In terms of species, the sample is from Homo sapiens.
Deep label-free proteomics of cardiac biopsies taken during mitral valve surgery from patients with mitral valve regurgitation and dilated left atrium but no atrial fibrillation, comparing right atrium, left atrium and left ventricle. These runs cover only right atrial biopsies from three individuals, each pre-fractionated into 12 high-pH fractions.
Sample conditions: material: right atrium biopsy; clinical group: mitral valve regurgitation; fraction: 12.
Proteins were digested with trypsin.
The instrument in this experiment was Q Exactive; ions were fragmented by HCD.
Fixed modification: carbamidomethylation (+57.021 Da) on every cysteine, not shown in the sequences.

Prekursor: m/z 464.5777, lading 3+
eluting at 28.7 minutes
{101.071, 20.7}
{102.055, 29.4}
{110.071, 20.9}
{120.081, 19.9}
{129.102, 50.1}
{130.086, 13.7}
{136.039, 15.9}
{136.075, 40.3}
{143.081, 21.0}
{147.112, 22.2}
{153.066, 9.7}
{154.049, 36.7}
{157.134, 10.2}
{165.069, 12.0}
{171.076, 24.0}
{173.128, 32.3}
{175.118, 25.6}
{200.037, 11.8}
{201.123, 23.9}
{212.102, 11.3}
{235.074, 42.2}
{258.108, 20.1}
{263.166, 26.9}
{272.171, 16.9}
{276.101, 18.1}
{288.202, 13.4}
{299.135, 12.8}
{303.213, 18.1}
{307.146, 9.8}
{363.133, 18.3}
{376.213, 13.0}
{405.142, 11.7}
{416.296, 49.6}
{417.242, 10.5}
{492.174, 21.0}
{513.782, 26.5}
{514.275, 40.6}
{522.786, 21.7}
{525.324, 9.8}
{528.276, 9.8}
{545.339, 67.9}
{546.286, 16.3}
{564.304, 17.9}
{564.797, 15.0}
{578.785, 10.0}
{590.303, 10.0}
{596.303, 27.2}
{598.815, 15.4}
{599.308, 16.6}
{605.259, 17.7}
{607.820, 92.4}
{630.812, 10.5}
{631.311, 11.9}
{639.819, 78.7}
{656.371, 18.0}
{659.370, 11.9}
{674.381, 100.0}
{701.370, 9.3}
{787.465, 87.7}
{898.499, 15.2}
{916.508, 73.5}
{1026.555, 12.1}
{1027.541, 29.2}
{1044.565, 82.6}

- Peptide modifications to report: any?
  Yep: oxidation on M3.

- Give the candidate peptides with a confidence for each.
  ISM(ox)QELEELRK (confidence 99%)

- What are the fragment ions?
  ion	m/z
y1	147.112
y2	303.213
y3	416.296
y4	545.339
y5	674.381
y6	787.465
y7	916.508
y8	1044.565
y8++	522.786
y9++	596.303
y10++	639.819
b2	201.123
b5	605.259
y1-H2O	129.102
y1-NH3	130.086
y5-H2O	656.371
y7-H2O	898.499
y8-H2O	1026.555
y8-NH3	1027.541
y8-H2O++	513.782
y8-NH3++	514.275
y9-CH4SO++	564.304
y10-CH4SO++	607.820
y10-H2O++	630.812
y10-NH3++	631.311
a2	173.128
SM(ox) internal	235.074
QE internal	258.108
M(ox)Q internal	276.101
SM(ox)Q internal	363.133
M(ox)QE internal	405.142
SM(ox)QE internal	492.174
EELR internal	528.276
imm(Q)	101.071
imm(E)	102.055

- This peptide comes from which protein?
  Gamma-tubulin complex component 2 (TUBGCP2, Q9BSJ2), residues 129 to 139.

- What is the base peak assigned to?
  The peak at m/z 674.381 is the ion y5, which here means the last 5 residues (EELRK), charge 1+.